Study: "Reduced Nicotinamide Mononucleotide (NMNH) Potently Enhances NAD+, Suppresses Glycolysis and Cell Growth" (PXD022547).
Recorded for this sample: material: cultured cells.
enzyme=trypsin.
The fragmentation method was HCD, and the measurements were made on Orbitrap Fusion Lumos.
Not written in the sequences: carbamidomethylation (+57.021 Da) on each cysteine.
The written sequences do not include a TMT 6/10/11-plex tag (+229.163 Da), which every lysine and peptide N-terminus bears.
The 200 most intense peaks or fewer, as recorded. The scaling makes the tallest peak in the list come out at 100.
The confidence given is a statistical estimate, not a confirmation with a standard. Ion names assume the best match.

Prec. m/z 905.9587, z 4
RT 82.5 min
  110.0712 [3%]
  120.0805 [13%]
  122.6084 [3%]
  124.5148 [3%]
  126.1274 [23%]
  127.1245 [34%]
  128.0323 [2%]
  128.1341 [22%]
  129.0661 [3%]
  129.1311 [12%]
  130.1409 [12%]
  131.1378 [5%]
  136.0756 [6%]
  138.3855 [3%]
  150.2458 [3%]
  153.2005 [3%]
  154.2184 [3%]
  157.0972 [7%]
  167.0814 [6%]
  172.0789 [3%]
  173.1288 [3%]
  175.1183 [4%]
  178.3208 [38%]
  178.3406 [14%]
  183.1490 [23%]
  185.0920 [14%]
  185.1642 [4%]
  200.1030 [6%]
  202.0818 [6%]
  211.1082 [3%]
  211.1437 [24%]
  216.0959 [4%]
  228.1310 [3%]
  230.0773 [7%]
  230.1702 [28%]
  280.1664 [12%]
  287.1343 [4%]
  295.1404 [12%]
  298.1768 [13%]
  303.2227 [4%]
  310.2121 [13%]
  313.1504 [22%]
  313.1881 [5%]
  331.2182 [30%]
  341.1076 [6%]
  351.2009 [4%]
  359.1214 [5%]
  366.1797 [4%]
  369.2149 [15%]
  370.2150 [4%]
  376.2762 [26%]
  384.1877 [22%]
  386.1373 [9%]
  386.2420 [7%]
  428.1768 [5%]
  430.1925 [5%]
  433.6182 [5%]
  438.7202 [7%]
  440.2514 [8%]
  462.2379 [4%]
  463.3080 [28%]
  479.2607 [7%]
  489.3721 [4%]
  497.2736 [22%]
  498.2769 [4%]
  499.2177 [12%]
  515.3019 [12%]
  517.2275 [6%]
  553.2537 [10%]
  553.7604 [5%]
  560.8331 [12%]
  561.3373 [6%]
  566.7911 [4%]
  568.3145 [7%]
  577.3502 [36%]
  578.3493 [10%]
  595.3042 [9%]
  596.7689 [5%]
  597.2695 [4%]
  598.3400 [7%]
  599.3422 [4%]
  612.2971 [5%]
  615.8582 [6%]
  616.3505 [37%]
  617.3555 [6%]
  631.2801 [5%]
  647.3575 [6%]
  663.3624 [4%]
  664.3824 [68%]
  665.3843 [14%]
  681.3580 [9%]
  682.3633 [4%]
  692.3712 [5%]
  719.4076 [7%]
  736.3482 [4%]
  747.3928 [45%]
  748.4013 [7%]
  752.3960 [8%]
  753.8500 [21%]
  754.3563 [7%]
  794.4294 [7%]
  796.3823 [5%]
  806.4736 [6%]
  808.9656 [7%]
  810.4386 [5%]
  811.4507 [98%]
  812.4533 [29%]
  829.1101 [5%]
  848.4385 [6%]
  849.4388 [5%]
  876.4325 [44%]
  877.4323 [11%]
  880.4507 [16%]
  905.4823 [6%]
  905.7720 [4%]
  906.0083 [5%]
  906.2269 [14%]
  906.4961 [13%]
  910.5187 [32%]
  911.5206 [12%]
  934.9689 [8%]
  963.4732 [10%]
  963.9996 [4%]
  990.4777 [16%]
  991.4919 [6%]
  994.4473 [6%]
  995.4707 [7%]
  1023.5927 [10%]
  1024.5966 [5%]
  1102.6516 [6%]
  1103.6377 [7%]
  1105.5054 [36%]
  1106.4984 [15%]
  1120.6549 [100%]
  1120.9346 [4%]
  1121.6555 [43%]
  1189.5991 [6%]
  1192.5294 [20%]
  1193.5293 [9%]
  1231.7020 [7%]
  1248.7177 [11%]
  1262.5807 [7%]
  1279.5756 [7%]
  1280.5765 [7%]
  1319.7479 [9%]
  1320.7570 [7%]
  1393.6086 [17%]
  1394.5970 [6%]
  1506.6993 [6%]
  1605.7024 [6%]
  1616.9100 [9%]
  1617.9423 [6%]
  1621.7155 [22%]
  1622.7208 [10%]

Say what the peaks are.
376.2762 y1+ +K, 463.3080 y2+ +S, 577.3502 y3+ +N, 664.3824 y4+ +S, 811.4507 y5+ +F, 910.5187 y6+ +V, 1023.5927 y7+ +L, 1120.6549 y8+ +P, 560.8331 y8++, 1248.7177 y9+ +Q, 1319.7479 y10+ +A, 1616.9100 y13+ +PSL, 808.9656 y13++, 331.2182 b1+ +T, 515.3019 b3+ +PS, 616.3505 b4+ +T, 747.3928 b5+ +M, 876.4325 b6+ +E, 990.4777 b7+ +N, 1105.5054 b8+ +D, 1192.5294 b9+ +S, 1279.5756 b10+ +S, 1393.6086 b11+ +N, 1506.6993 b12+ +L, 1621.7155 b13+ +D, 647.3575 y4-NH3+, 794.4294 y5-NH3+, 1102.6516 y8-H2O+, 1103.6377 y8-NH3+, 1231.7020 y9-NH3+, 615.8582 y9-H2O++, 598.3400 b4-H2O+, 303.2227 a1+, 848.4385 a6+, 157.0972 int PS-CO, 167.0814 int PS-H2O, 183.1490 int PL-CO, 185.0920 int PS, 200.1030 int QA, 202.0818 int SN, 211.1437 int PL, 216.0959 int SQ, 230.0773 int ND, 280.1664 int PSL-H2O, 287.1343 int SQA, 295.1404 int PSQ-H2O, 298.1768 int PSL, 310.2121 int PLV, 313.1504 int PSQ, 313.1881 int LAQ, 341.1076 int END-H2O, 359.1214 int END, 369.2149 int APSL, 384.1877 int PSQA, 428.1768 int DPSQ, 430.1925 int SNLD, 497.2736 int PSLAQ, 120.0805 imm. F, 230.1702 intact tag, 126.1274 tag reporter, 127.1245 tag reporter, 128.1341 tag reporter, 129.1311 tag reporter, 130.1409 tag reporter, 131.1378 tag reporter, 370.2150 int APSL 13C, 498.2769 int PSLAQ 13C, 561.3373 y8++ 13C, 578.3493 y3+ 13C, 599.3422 b4-H2O+ 13C, 617.3555 b4+ 13C, 665.3843 y4+ 13C, 748.4013 b5+ 13C, 812.4533 y5+ 13C, 849.4388 a6+ 13C, 877.4323 b6+ 13C, 911.5206 y6+ 13C, 1024.5966 y7+ 13C, 1121.6555 y8+ 13C, 1193.5293 b9+ 13C, 1280.5765 b10+ 13C, 1320.7570 y10+ 13C, 1622.7208 b13+ 13C

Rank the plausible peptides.
TPSTMENDSSNLDPSQAPSLAQPLVFSNSK, probability 99%

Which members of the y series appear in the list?
y1, y2, y3, y4, y5, y6, y7, y8, y9, y10 and y13.